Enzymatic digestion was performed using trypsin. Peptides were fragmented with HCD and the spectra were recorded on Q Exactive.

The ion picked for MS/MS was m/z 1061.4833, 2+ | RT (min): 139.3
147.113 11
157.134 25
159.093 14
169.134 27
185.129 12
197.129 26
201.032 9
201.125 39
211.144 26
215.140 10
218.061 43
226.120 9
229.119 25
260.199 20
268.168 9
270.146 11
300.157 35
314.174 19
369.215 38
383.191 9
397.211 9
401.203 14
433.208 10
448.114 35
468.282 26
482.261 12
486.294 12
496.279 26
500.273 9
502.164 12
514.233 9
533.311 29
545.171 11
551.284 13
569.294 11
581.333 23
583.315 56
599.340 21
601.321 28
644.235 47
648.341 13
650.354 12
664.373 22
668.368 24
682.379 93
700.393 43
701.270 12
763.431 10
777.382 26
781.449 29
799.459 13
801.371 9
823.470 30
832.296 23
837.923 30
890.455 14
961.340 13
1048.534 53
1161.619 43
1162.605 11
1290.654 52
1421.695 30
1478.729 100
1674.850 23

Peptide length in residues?
Length: 19 residues.

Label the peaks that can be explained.
147.113 y1 +K; 260.199 y2 +L; 533.311 y4 +SW; 648.341 y5 +D; 777.382 y6 +E; 890.455 y7 +I; 1048.534 y9 +GT; 1161.619 y10 +L; 1290.654 y11 +E; 1421.695 y12 +M; 1478.729 y13 +G; 1674.850 y15 +PV; 837.923 y15^2; 218.061 b2 +GC[Carbamidomethyl]; 448.114 b4 +DD; 545.171 b5 +P; 644.235 b6 +V; 832.296 b8 +GM; 961.340 b9 +E; 169.134 int(PV-CO); 197.129 int(PV); 215.140 int(TI); 300.157 int(ELG); 401.203 int(ELGT); 514.233 int(PVGME); 159.093 W immonium

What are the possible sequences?
GC[Carbamidomethyl]DDPVGMELGTIEDSWLK (high)

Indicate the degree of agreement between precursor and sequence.
The mass error is +5.9 ppm, as the calculated m/z is 1061.4770.

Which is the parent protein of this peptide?
Macrophage mannose receptor 1-like (NEMVEDRAFT_v1g196785, A7RGD7), residues 2285 to 2303.

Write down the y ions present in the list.
y1, y2, y4, y5, y6, y7, y9, y10, y11, y12, y13 and y15.

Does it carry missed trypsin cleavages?
None present.